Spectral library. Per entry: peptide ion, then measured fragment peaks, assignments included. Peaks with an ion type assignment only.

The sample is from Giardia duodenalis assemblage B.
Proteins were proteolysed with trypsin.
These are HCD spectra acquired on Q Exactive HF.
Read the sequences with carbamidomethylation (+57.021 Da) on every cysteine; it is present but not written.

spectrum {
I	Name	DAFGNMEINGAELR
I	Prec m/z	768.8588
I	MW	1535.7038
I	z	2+
m/z,Relative,assignment
120.081,100,F immonium
159.076,12,a2
172.072,5,internal-GN
175.119,18,y1
187.071,17,b2
205.097,3,internal-FG
218.096,3,internal-NM-CO
246.091,5,internal-NM
261.090,4,internal-ME
288.203,22,y2
303.111,3,internal-GNM
316.129,3,b3-H2O
319.140,18,internal-FGN
334.140,8,b3
372.151,3,internal-NGAE
391.162,7,b4
417.247,8,y3
488.179,15,b5-NH3
488.281,4,y4
505.206,3,b5
545.306,28,y5
619.216,5,b6-NH3
636.249,6,b6
642.321,4,y6-NH3
659.347,55,y6
748.255,3,b7-NH3
772.432,51,y7
883.463,9,y8-H2O
884.450,5,y8-NH3
901.474,58,y8
1032.512,41,y9
1146.557,20,y10
1186.551,10,y11-NH3
1203.575,50,y11
}
Confidence in the match: secure

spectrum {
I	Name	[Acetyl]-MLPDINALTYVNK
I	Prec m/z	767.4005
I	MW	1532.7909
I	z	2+
m/z,Relative,assignment
129.102,53,y1-H2O
130.087,16,y1-NH3
136.076,34,Y immonium
146.064,12,a1
147.113,32,y1
174.059,18,b1
244.130,13,y2-NH3
261.156,54,y2
287.142,22,b2
299.173,11,internal-INA
326.171,40,internal-LPD
360.227,21,y3
440.214,24,internal-PDIN
511.249,28,internal-PDINA
523.291,29,y4
615.822,11,y11-NH3(2+)
624.335,100,y5
737.421,30,y6
808.452,24,y7
922.501,49,y8
1035.580,24,y9
1150.608,23,y10
1247.668,57,y11
}
Confidence in the match: secure